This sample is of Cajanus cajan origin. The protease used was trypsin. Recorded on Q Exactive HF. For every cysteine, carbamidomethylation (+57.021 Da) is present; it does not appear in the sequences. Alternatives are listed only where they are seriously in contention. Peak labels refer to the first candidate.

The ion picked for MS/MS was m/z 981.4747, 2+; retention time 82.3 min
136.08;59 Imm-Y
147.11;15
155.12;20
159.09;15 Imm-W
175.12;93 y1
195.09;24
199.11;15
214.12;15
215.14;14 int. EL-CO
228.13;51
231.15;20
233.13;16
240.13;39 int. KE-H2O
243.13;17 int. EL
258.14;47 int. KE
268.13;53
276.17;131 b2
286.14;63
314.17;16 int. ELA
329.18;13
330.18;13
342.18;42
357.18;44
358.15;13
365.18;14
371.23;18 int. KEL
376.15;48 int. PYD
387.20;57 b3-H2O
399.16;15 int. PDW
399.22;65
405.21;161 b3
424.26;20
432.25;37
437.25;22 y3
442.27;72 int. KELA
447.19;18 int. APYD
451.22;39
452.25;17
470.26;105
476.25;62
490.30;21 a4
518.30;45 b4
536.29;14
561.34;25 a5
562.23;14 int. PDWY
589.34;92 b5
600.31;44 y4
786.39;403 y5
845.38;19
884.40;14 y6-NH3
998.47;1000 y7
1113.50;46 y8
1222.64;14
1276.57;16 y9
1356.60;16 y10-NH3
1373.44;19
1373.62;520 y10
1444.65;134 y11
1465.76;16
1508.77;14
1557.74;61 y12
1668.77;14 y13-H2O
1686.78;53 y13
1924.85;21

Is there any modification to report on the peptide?
No, none to report.

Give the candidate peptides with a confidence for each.
FKELAPYDPDWYYVR (almost certain)

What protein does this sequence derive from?
40S ribosomal protein S19-1 (KK1_022785, A0A151SZZ0), residues 43 to 57; the same sequence is also encoded elsewhere (other genes: 1).

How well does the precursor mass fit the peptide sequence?
m/z calculated: 981.4753. Resulting error: -0.6 ppm.